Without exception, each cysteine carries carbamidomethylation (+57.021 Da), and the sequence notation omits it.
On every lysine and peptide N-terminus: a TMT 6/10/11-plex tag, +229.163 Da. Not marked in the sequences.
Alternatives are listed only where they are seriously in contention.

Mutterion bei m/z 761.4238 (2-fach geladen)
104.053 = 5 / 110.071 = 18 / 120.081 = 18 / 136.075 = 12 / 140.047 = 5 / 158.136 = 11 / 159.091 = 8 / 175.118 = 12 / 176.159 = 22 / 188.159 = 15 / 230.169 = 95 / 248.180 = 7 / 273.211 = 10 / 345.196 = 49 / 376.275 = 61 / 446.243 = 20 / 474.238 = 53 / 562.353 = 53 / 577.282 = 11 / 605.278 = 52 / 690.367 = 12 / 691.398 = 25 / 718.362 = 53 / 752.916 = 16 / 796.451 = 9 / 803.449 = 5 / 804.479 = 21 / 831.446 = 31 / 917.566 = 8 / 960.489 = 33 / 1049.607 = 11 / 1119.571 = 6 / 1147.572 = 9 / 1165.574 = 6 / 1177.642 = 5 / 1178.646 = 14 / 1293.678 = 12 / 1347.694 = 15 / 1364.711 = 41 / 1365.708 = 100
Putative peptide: DEMLLEWK
Posterior probability: 99%
Modified residues: only the fixed ones
Chemical formula: C64[13C]8H114N12[15N]2O19S
Mass error: +1.1 ppm
Intensity explained: 62%
Backbone bonds with an ion: 7 of 7
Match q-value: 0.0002
Protein's organism: Nematostella vectensis
Observed mass: 1520.833 Da
Peak labels:
104.053 = 5 <imm(M)> / 110.071 = 18 <unassigned> / 120.081 = 18 <unassigned> / 136.075 = 12 <unassigned> / 140.047 = 5 <unassigned> / 158.136 = 11 <unassigned> / 159.091 = 8 <imm(W)> / 175.118 = 12 <unassigned> / 176.159 = 22 <unassigned> / 188.159 = 15 <unassigned> / 230.169 = 95 <intact tag> / 248.180 = 7 <unassigned> / 273.211 = 10 <unassigned> / 345.196 = 49 <b1> / 376.275 = 61 <y1> / 446.243 = 20 <a2> / 474.238 = 53 <b2> / 562.353 = 53 <y2> / 577.282 = 11 <a3> / 605.278 = 52 <b3> / 690.367 = 12 <a4> / 691.398 = 25 <y3> / 718.362 = 53 <b4> / 752.916 = 16 <unassigned> / 796.451 = 9 <unassigned> / 803.449 = 5 <a5> / 804.479 = 21 <y4> / 831.446 = 31 <b5> / 917.566 = 8 <y5> / 960.489 = 33 <b6> / 1049.607 = 11 <unassigned> / 1119.571 = 6 <unassigned> / 1147.572 = 9 <unassigned> / 1165.574 = 6 <unassigned> / 1177.642 = 5 <y7> / 1178.646 = 14 <unassigned> / 1293.678 = 12 <unassigned> / 1347.694 = 15 <unassigned> / 1364.711 = 41 <unassigned> / 1365.708 = 100 <unassigned>

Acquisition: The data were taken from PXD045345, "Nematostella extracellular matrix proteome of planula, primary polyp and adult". Organism of origin: Nematostella vectensis. The sample: material: decellularized mesoglea (extracellular matrix). Enzyme used for proteolysis: trypsin. Instrument: Q Exactive.